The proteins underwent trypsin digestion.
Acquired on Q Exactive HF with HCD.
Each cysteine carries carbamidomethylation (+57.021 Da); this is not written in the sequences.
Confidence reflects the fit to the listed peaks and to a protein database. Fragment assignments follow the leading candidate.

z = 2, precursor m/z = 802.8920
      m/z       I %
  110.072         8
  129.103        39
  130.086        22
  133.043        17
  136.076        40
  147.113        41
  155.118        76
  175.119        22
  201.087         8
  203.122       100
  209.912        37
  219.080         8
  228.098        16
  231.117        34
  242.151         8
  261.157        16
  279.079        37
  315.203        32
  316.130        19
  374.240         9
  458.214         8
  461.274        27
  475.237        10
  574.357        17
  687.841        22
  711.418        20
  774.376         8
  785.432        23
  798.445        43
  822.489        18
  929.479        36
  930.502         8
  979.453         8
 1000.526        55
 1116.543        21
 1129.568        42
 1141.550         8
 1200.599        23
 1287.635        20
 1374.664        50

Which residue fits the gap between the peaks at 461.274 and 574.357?
The gap amounts to 113.083; the matching residue is leucine or isoleucine (L/I) at residue mass 113.084.

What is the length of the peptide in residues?
15 amino acid residues.

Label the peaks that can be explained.
* 110.07 = imm(H)
* 129.10 = y1-H2O
* 130.09 = y1-NH3
* 147.11 = y1
* 201.09 = AE internal
* 203.12 = a2
* 219.08 = MS internal
* 231.12 = b2
* 374.24 = y3
* 458.21 = b5-H2O
* 461.27 = y4
* 574.36 = y5
* 687.84 = y13 2+
* 711.42 = y6
* 798.45 = y7
* 929.48 = y8
* 1000.53 = y9
* 1129.57 = y10
* 1200.60 = y11
* 1287.64 = y12
* 1374.66 = y13

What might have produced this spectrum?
{"VMSSAEAMSHLSNIK": "high, 99%"}

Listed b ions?
b2.

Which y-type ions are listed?
y1, y3, y4, y5, y6, y7, y8, y9, y10, y11, y12 and y13.